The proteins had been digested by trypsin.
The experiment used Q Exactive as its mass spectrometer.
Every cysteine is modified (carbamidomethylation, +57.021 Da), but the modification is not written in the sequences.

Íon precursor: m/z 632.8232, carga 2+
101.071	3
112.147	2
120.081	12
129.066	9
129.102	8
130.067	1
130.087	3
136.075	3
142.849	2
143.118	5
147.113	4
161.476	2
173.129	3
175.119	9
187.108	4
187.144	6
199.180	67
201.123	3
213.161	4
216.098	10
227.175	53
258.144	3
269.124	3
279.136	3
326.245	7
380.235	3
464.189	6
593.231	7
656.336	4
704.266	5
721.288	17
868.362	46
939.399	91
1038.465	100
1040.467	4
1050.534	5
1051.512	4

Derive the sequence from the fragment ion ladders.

In neutral form, the 2+ precursor at m/z 632.8232 has a mass of 1263.632 Da.

Reading from the C-terminal end, the y series starts at water plus a proton (19.018):
y1 175.119: +156.101 = R
y3 464.189: +289.070 = tentatively C(+57.02) + E, order unknown
y4 593.231: +129.042 = E
y5 721.288: +128.057 = Q
y6 868.362: +147.074 = F
y7 939.399: +71.037 = A
y8 1038.465: +99.066 = V
From the final y ion to the full peptide (MH+): 226.17 = maybe L/I + L/I

b ladder (N-terminus first), start = proton (1.007):
b2 227.175: +226.168 = maybe L/I + L/I
b3 326.245: +99.070 = V

So far the sequence reads <gap 226.168>VAFQE<gap 289.070>R, with masses in place of the unread parts.

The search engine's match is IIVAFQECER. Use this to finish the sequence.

- II: calculated 226.168, observed 226.168
- C(cam)E: calculated 289.073, observed 289.070
Whole peptide: calculated 1263.628 Da, measured 1263.632.

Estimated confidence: confident
Assigned peaks: y1 at 175.119 | y3 at 464.189 | y4 at 593.231 | y5 at 721.288 | y6 at 868.362 | y7 at 939.399 | y8 at 1038.465 | b2 at 227.175 | b3 at 326.245 | y5-NH3 at 704.266 | a2 at 199.180 | internal IV at 213.161 | immonium Q at 101.071 | immonium F at 120.081